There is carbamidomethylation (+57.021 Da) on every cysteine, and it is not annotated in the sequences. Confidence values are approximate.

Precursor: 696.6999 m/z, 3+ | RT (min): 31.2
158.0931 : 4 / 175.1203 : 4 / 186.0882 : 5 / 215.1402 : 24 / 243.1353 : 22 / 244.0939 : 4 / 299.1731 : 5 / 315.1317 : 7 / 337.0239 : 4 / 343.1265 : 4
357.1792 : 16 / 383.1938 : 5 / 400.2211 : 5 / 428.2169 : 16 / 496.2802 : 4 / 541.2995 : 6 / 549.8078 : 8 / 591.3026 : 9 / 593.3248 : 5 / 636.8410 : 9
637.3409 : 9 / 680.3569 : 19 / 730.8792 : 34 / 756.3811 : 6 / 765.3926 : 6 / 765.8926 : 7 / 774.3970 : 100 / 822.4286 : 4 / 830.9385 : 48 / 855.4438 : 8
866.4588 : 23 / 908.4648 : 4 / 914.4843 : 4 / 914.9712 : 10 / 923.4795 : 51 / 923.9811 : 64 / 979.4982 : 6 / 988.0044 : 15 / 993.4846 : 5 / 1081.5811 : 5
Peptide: IENALSTSSSPSGTPTNLRR
Conf.: 99%
Alternatives: n/a
Calculated monoisotopic mass: 2087.0607 Da; Share of listed intensity explained: 90%; Backbone bonds with an ion: 11 of 19; Protein match: Rho GTPase-activating protein 7 (DLC1, Q96QB1); Protein positions: 369-388; Taxon: Homo sapiens; Measured neutral mass: 2087.078 Da; Order taken from the database: P11-R19
Matched peaks: 158.0931 y(1)-NH3; 175.1203 y(1); 186.0882 NA internal; 215.1402 a(2); 243.1353 b(2); 244.0939 EN internal; 299.1731 NAL internal; 315.1317 ENA internal; 357.1792 b(3); 400.2211 a(4); 428.2169 b(4); 541.2995 b(5); 549.8078 y(10)++; 593.3248 y(11)++; 636.8410 y(12)++; 637.3409 y(12)++ iso1; 680.3569 y(13)++; 730.8792 y(14)++; 765.3926 y(15)-H2O++; 765.8926 y(15)-H2O++ iso1; 774.3970 y(15)++; 822.4286 y(16)-NH3++; 830.9385 y(16)++; 866.4588 y(17)++; 914.9712 y(18)-NH3++; 923.4795 y(18)++; 923.9811 y(18)++ iso1; 988.0044 y(19)++; 1081.5811 y(10)-NH3

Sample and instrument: Species: Homo sapiens. Fragmented by HCD.